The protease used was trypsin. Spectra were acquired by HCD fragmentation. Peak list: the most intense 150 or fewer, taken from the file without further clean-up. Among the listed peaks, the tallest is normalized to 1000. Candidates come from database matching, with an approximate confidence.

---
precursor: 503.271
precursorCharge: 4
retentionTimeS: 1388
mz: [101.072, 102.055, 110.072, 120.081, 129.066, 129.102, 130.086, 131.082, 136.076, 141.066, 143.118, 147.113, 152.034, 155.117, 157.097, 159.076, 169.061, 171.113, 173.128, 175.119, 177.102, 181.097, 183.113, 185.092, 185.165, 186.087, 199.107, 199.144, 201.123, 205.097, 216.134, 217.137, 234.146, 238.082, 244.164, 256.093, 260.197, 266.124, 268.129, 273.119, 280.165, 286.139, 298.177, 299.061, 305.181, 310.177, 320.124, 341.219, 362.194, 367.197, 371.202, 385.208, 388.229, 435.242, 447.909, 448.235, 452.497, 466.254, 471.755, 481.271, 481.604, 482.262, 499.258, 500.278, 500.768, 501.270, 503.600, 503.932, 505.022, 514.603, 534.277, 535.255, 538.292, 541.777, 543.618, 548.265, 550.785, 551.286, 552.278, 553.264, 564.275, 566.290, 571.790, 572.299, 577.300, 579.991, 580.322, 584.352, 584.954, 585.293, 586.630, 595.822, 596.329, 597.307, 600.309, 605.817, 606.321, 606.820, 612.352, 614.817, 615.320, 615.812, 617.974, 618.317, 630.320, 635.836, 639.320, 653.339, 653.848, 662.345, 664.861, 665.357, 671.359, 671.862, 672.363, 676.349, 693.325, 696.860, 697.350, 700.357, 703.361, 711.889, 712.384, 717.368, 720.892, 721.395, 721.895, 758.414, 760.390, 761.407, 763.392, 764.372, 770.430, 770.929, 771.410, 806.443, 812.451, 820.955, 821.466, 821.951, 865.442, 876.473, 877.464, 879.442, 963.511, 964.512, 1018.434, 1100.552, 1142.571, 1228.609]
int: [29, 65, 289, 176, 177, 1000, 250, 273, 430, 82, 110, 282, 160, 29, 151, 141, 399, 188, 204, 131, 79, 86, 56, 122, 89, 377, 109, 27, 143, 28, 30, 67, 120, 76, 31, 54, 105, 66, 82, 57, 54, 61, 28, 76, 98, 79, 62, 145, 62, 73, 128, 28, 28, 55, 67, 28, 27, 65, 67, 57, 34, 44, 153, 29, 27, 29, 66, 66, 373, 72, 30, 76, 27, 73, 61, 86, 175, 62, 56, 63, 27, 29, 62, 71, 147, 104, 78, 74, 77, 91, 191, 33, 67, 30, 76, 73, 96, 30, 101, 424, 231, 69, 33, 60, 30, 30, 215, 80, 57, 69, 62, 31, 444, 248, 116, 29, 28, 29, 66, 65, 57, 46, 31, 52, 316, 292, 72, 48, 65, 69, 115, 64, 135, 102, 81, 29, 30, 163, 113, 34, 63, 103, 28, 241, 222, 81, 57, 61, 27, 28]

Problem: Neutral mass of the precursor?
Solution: M = (m/z − 1.00728) × 4 = 2009.055 Da.

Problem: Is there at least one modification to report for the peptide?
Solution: No, none.

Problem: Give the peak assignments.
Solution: 129.102 is y1-H2O+, 671.359 is y13++, 614.817 is y12++, 169.061 is b2-NH3+, 186.087 is b2+, 720.892 is y14++, 721.395 is y14++ isotope, 110.072 is imm(H), 147.113 is y1+, 130.086 is y1-NH3+, 671.862 is y13++ isotope, 615.320 is y12++ isotope, 963.511 is y9+, 550.785 is y10++, 820.955 is y16++, 577.300 is y11-H2O++, 341.219 is int(VLGA), 770.430 is y15++, 234.146 is y2+, 672.363 is y13++ 2nd isotope, 763.392 is y7+, 579.991 is y17+++, 876.473 is y8+, 770.929 is y15++ isotope, 305.181 is y3+, 606.321 is y12-H2O++ isotope, 548.265 is y5+, 268.129 is int(SPT-H2O), 964.512 is y9+ isotope, 580.322 is y17+++ isotope, 605.817 is y12-H2O++, 541.777 is y10-H2O++, 721.895 is y14++ 2nd isotope, 662.345 is y13-H2O++, 447.909 is y13+++, 266.124 is y5-NH3++, 102.055 is imm(E), 553.264 is b6-NH3+, 551.286 is y10++ isotope, 1100.552 is y10+, 286.139 is int(SPT), 273.119 is b3+, 552.278 is b6-H2O+, 435.242 is y17++++, 256.093 is b3-NH3+, 280.165 is int(PTV-H2O), 711.889 is y14-H2O++, 482.262 is y9++, 606.820 is y12-H2O++ 2nd isotope, 812.451 is y16-NH3++, 216.134 is y2-H2O+, 101.072 is imm(Q), 385.208 is int(SPTV), 298.177 is int(PTV), 1228.609 is y12+

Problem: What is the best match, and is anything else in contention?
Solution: GQSPTVVLGAHSLSKNEASK
Match confidence: almost certain